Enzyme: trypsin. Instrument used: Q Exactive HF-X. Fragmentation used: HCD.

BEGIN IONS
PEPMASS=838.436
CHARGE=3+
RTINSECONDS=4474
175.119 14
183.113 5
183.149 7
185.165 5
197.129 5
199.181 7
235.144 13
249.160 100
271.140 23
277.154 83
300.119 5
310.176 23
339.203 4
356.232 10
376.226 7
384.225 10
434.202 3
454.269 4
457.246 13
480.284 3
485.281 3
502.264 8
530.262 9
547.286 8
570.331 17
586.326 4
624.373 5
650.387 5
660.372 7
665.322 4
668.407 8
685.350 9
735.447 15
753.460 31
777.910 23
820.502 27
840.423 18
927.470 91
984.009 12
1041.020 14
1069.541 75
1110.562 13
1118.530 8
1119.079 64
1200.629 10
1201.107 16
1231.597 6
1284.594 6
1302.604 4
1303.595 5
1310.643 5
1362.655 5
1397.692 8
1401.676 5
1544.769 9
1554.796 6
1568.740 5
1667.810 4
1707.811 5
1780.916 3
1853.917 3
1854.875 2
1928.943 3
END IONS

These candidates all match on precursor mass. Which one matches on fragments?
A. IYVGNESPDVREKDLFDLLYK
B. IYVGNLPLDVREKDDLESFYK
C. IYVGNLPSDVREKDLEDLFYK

Answer: C, IYVGNLPSDVREKDLEDLFYK. Series b and y, matched ions: 9 for A, 13 for B and 17 for C.

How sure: 0.99
What each peak is:
* 310.176 = y2
* 457.246 = y3
* 570.331 = y4
* 685.350 = y5
* 927.470 = y7
* 1554.796 = y12
* 777.910 = y12++
* 1853.917 = y15
* 984.009 = y16++
* 1041.020 = y17++
* 1069.541 = y18++
* 1119.079 = y19++
* 1200.629 = y20++
* 277.154 = b2
* 376.226 = b3
* 547.286 = b5
* 660.372 = b6
* 1110.562 = y19-NH3++
* 530.262 = b5-NH3
* 249.160 = a2
* 271.140 = int VGN
* 300.119 = int PSD
* 384.225 = int VGNL
* 434.202 = int YVGN